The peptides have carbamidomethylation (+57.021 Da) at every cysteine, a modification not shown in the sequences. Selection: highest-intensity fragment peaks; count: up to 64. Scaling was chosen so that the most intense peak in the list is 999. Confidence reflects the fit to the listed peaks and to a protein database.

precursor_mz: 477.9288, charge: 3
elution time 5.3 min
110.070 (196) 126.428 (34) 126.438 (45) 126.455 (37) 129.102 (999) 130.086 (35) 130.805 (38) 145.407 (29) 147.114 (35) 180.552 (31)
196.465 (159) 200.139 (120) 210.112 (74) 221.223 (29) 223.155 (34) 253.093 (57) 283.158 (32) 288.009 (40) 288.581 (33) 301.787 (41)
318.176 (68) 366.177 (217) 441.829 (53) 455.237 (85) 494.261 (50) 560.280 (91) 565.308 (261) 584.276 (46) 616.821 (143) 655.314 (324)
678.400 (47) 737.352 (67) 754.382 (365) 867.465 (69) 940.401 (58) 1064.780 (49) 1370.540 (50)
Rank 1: AKIDHLVAEHGNK
Probability correct: 99%
Close rivals: nothing close
Elemental formula: C62H102N20O19
Precursor error: +1.1 ppm
Share of listed intensity explained: 78%
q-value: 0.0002
Species: Sordaria macrospora
Neutral mass: 1430.765 Da
Termini: one end was not made by the enzyme
Stretches of unproven order: A1-K2, D4-H5, G11-N12
Fragment annotation: 110.070 Imm-H, 129.102 y1-H2O, 130.086 y1-NH3, 147.114 y1, 200.139 b2, 253.093 int(DH), 283.158 b5(2+), 318.176 y3, 366.177 int(IDH), 455.237 y4, 560.280 y10(2+), 565.308 b5, 584.276 y5, 616.821 y11(2+), 655.314 y6, 737.352 y7-NH3, 754.382 y7, 867.465 y8

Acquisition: The sample originates from Sordaria macrospora. For digestion, trypsin was used.